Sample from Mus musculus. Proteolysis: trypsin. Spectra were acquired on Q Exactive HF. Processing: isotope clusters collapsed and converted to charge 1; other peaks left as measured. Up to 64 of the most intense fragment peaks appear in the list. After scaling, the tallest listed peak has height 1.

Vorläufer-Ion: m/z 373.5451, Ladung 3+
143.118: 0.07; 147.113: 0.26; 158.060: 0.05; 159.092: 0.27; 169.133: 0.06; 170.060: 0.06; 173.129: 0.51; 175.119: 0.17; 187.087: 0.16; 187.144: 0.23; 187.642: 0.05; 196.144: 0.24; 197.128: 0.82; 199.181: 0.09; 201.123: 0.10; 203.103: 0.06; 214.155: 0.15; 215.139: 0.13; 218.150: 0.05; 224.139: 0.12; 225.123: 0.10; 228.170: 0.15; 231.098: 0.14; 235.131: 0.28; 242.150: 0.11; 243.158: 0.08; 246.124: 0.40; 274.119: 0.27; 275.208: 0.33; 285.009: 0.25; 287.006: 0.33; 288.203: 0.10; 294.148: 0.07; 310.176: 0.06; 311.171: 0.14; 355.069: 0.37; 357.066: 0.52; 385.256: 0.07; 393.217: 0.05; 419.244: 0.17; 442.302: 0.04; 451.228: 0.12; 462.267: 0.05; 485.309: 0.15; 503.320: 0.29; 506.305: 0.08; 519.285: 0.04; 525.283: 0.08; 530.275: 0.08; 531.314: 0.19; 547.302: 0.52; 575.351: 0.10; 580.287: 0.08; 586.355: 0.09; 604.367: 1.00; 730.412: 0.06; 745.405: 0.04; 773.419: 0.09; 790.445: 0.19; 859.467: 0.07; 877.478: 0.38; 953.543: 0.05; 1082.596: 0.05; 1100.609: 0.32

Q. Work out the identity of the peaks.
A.
m/z 147.113: y1
m/z 159.092: immonium W
m/z 187.642: y3^2
m/z 214.155: a2
m/z 224.139: b2-H2O
m/z 225.123: b2-NH3
m/z 242.150: b2
m/z 243.158: y4-H2O^2
m/z 275.208: y2
m/z 311.171: b3-H2O
m/z 485.309: y4-H2O
m/z 503.320: y4
m/z 586.355: y5-H2O
m/z 604.367: y5
m/z 773.419: y6-NH3
m/z 790.445: y6
m/z 859.467: y7-H2O
m/z 877.478: y7

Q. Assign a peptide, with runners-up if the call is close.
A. {"QISWTEVKK": "high, 99%"}

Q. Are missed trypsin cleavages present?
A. 1 missed: after K8.

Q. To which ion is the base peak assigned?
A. It is y5 at m/z 604.367: the last 5 residues (TEVKK), charge 1+.

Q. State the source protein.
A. NACHT, LRR and PYD domains-containing protein 4C (Nlrp4c, Q3TKR3), residues 40 to 48 (not unique: other genes encoding it, 2).